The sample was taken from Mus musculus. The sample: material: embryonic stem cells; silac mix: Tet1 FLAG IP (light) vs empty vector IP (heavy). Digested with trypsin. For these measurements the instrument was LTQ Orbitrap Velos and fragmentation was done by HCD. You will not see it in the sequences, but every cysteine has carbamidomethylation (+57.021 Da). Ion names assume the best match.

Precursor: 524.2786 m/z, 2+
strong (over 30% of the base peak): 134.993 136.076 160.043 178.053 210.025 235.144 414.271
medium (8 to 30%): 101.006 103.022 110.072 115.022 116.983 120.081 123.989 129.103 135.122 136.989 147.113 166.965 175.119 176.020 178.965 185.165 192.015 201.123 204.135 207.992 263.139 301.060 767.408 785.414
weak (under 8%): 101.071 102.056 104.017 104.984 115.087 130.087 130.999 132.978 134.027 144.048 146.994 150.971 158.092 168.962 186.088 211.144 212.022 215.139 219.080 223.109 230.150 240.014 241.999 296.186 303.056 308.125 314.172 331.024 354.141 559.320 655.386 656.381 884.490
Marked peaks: 136.076 Imm-Y, 235.144 a2, 414.271 y4, 785.414 y7, 129.103 y1-18, 204.135 y2, 767.408 y7-18, 263.139 b2, 147.113 y1, 102.056 Imm-E, 101.071 Imm-Q, 656.381 y6, 884.490 y8, 130.087 y1-17
Sequence: YVENQPLGK
How sure: confident, 99%
Also possible: none
Modifications: none
Molecular formula: C47H74N12O15
Calculated mass: 1046.5397 Da
Intensity explained: 36%
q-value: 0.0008
Protein: Origin recognition complex subunit 3 (Orc3, Q9JK30)
Taxon: Mus musculus
Precursor neutral mass: 1046.543 Da
Stretches of unproven order: N4-Q5, P6-L7